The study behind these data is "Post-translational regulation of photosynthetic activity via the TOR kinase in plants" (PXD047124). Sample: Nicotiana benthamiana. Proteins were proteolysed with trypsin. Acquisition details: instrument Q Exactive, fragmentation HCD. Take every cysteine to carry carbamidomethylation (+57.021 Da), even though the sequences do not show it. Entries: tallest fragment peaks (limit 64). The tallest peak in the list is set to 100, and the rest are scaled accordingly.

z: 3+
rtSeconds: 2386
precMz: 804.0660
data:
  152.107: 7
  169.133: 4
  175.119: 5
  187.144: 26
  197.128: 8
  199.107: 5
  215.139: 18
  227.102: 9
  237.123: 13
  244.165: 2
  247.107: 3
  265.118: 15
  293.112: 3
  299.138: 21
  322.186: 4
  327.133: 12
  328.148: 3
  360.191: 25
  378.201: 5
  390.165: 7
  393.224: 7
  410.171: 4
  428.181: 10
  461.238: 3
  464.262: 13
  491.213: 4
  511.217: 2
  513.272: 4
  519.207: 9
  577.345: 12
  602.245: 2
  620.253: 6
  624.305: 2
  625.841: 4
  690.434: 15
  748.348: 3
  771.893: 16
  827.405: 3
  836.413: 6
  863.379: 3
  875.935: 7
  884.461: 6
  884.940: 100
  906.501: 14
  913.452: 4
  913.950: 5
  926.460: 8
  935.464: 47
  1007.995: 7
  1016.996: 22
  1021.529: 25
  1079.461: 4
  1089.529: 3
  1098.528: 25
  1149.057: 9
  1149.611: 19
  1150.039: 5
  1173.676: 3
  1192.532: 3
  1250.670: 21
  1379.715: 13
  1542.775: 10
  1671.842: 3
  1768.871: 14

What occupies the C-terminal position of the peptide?
Arginine [R].

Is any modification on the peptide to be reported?
Modified: yes (deamidation on Q9).

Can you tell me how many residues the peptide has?
Residues: 20.

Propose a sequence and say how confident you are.
LTYYTPEYQ(deam)TKDTDILAAFR, probability 99%

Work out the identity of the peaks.
| m/z | ion |
|---|---|
| 175.119 | y1 |
| 187.144 | a2 |
| 197.128 | b2-H2O |
| 199.107 | int. TP |
| 215.139 | b2 |
| 227.102 | int. PE |
| 237.123 | int. TY-CO |
| 247.107 | int. TY-H2O |
| 265.118 | int. TY |
| 293.112 | int. EY |
| 299.138 | int. YY-CO |
| 322.186 | y2 |
| 327.133 | int. YY |
| 328.148 | int. TPE |
| 360.191 | b3-H2O |
| 378.201 | b3 |
| 390.165 | int. PEY |
| 393.224 | y3 |
| 410.171 | int. TYY-H2O |
| 428.181 | int. TYY |
| 464.262 | y4 |
| 491.213 | int. YTPE |
| 519.207 | int. PEYQ(deam) |
| 577.345 | y5 |
| 620.253 | int. PEYQ(deam)T |
| 624.305 | b5-H2O |
| 625.841 | y11²⁺ |
| 690.434 | y6 |
| 748.348 | int. PEYQ(deam)TK |
| 771.893 | y13²⁺ |
| 827.405 | y14-H2O²⁺ |
| 836.413 | y14²⁺ |
| 875.935 | y15-H2O²⁺ |
| 884.940 | y15²⁺ |
| 906.501 | y8 |
| 926.460 | y16-H2O²⁺ |
| 935.464 | y16²⁺ |
| 1007.995 | y17-H2O²⁺ |
| 1016.996 | y17²⁺ |
| 1021.529 | y9 |
| 1089.529 | y18-H2O²⁺ |
| 1098.528 | y18²⁺ |
| 1149.057 | y19²⁺ |
| 1250.670 | y11 |
| 1379.715 | y12 |
| 1542.775 | y13 |
| 1768.871 | y15 |

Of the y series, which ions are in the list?
y1, y2, y3, y4, y5, y6, y8, y9, y11, y12, y13, y14, y15, y16, y17, y18 and y19.

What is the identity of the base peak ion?
That's y15²⁺ at m/z 884.940, in other words the last 15 residues (PEYQTKDTDILAAFR), charge 2+.

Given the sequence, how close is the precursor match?
The theoretical m/z is 804.0653, which gives an error of +0.9 ppm.

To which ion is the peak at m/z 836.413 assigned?
The ion observed at m/z 836.413 is y14²⁺. It represents the last 14 residues (EYQTKDTDILAAFR), charge 2+.